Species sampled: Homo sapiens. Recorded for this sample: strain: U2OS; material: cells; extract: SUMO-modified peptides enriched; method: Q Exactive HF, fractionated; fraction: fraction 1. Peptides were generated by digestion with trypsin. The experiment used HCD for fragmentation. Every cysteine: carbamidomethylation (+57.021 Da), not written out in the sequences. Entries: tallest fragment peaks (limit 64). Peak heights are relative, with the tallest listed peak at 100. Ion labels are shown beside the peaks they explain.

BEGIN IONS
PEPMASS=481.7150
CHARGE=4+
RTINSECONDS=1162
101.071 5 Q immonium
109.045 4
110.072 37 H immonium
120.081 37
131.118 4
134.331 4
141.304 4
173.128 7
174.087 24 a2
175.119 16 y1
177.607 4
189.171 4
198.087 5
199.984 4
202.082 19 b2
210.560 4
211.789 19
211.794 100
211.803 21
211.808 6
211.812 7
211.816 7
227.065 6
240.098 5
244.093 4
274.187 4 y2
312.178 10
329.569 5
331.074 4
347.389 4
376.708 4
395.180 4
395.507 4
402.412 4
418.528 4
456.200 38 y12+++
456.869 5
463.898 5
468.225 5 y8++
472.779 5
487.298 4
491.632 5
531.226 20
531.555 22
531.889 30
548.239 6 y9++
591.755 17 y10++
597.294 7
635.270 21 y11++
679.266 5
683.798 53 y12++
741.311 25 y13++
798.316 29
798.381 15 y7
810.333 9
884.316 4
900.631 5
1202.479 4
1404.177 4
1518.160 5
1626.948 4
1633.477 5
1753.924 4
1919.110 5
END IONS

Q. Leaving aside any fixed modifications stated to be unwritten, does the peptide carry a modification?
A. None to report.

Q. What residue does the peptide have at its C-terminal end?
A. Arginine (R)

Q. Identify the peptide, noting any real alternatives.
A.
  NSLQDPSSCHGSNHEVR [99%]

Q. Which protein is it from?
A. Lysine-specific demethylase 7A (KDM7A, Q6ZMT4), residues 764 to 780.